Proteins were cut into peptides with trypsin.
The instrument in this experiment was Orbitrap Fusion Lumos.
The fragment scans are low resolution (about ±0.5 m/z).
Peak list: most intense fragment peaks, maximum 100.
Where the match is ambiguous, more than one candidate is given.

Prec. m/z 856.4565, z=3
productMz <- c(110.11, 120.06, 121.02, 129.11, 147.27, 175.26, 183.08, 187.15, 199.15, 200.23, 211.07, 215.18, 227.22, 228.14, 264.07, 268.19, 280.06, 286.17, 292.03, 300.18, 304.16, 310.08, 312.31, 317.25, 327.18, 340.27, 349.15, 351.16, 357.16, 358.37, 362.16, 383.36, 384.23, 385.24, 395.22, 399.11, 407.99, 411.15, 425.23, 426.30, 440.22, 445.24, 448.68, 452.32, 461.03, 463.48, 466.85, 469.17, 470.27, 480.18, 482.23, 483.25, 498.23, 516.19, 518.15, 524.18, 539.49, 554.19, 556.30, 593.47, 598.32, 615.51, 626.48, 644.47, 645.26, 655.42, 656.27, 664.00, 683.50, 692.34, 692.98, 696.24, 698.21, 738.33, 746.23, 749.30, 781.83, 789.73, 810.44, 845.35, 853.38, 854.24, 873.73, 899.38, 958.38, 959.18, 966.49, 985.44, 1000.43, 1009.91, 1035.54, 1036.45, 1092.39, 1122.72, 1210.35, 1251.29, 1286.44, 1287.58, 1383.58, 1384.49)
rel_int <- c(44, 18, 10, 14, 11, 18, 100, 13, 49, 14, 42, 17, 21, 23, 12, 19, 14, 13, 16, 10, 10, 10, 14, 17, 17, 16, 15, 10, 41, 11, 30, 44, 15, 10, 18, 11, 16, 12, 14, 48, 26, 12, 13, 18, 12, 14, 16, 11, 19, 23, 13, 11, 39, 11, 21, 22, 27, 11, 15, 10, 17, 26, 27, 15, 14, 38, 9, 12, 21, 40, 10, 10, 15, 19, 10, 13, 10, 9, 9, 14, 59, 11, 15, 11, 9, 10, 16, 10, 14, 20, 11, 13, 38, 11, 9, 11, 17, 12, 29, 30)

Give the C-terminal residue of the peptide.
R, arginine.

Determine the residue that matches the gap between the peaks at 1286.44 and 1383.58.
Peak-to-peak difference 97.14; matches proline (P), residue mass 97.05.

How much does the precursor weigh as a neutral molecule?
It is 2566.348 Da, since (m/z − 1.00728) × 3 gives that value.

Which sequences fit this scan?
LLPLGDDVTFIPGHGPLSTLGYER 0.99

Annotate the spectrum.
H immonium at 110.11, F immonium at 120.06, a_2+ at 199.15, b_2+ at 227.22, y_2+ at 304.16, y_4+ at 524.18, y_17+++ or y_11++ at 615.51, y_13++ at 692.34, y_6+ at 738.33, y_9+ at 1035.54, y_10+ at 1092.39, y_21++ at 1122.72, y_12+ at 1286.44, y_12+ iso1 at 1287.58, y_13+ at 1383.58, y_13+ iso1 at 1384.49